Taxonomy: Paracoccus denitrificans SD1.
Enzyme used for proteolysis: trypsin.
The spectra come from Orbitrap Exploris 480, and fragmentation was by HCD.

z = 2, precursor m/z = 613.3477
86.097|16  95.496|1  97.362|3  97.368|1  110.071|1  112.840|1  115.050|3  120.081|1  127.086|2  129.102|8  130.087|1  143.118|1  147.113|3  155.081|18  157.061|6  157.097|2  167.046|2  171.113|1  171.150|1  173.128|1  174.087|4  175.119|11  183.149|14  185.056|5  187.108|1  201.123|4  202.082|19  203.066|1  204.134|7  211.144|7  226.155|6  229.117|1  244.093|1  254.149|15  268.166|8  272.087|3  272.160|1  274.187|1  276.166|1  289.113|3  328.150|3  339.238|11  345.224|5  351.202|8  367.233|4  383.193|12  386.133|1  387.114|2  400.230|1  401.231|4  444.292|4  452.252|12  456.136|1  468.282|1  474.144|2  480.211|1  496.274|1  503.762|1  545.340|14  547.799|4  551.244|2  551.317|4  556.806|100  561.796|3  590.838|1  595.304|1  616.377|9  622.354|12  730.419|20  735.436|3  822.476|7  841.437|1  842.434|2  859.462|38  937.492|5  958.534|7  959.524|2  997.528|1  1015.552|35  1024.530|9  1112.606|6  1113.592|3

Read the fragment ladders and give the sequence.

The precursor sits at m/z 613.3477 with charge 2+, so the neutral mass is 1224.681 Da.

We read the y series from the C-terminus, starting from water plus a proton (19.018):
y1 175.119: +156.101 = R
y2 274.187: +99.068 = V
y3 345.224: +71.037 = A
y4 444.292: +99.068 = V
y5 545.340: +101.048 = T
y6 616.377: +71.037 = A
y7 730.419: +114.042 = N
y8 859.462: +129.043 = E
y9 958.534: +99.072 = V
y10 1015.552: +57.018 = G
y11 1112.606: +97.054 = P
Step from the last y ion to MH+: 113.08 = L/I

Here is the b series, read from the N-terminus and starting from a proton (1.007):
b2 211.144: +210.137 = a gap that fits L/I + P (order open)
b3 268.166: +57.022 = G
b4 367.233: +99.067 = V
b5 496.274: +129.041 = E

We match the spectrum to LPGVENATVAVR, calculated mass 1224.683 Da. Telling L from I takes more than these masses.

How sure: 0.99
Marked peaks: 175.119 y1 | 274.187 y2 | 345.224 y3 | 444.292 y4 | 545.340 y5 | 616.377 y6 | 730.419 y7 | 859.462 y8 | 958.534 y9 | 1015.552 y10 | 1112.606 y11 | 556.806 y11^2 | 211.144 b2 | 268.166 b3 | 367.233 b4 | 496.274 b5 | 842.434 y8-NH3 | 547.799 y11-H2O^2 | 183.149 a2 | 339.238 a4 | 468.282 a5 | 127.086 int PG-CO | 129.102 int GV-CO | 143.118 int VA-CO | 155.081 int PG | 157.097 int GV | 171.113 int VA | 173.128 int TV-CO | 201.123 int TV | 229.117 int VE | 244.093 int EN | 254.149 int PGV | 272.160 int ATV | 383.193 int PGVE | 86.097 imm(L/I)
Likely also present: SNSDSIAVTFGK [z=2] - 147.113 y1 | 202.082 b2 | 204.134 y2 | 289.113 b3 | 351.202 y3 | 452.252 y4 | 551.317 y5 | 622.354 y6 | 735.436 y7 | 822.476 y8 | 937.492 y9 | 1024.530 y10